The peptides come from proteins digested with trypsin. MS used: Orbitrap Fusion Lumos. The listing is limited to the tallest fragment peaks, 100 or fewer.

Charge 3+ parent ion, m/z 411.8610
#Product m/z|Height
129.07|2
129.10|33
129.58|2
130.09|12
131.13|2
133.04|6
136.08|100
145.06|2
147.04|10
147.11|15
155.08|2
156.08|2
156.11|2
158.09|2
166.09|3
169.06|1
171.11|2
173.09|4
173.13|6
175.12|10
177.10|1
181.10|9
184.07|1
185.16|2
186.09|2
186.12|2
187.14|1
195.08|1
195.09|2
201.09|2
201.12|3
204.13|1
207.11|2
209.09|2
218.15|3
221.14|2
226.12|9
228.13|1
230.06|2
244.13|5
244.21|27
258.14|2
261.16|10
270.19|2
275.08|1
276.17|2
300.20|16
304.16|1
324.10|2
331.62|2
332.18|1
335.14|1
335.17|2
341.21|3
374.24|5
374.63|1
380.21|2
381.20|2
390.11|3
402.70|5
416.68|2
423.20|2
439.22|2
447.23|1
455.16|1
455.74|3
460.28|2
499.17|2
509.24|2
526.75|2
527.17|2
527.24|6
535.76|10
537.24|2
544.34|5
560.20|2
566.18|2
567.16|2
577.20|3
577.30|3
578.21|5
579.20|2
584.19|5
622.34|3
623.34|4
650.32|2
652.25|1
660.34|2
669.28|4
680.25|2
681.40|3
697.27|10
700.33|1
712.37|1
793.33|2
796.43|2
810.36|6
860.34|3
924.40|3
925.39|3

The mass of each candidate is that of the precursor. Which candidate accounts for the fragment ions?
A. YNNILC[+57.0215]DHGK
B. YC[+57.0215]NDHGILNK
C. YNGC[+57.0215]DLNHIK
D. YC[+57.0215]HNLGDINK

Best fit: B
Matches among the b and y ions: 3 for A, 11 for B, 2 for C and 7 for D.

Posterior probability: 99%
Assigned peaks: 129.10 y1-H2O, 130.09 y1-NH3, 133.04 immonium C(cam), 136.08 immonium Y, 147.11 y1, 244.13 y2-NH3, 261.16 y2, 304.16 y8+++, 324.10 b2, 341.21 y6++, 374.24 y3, 390.11 internal C[+57.0215]ND, 423.20 internal DHGI, 447.23 y8-NH3++, 455.74 y8++, 526.75 y9-H2O++, 527.17 internal C[+57.0215]NDH, 527.24 y9-NH3++, 535.76 y9++, 544.34 y5, 681.40 y6, 796.43 y7, 860.34 b7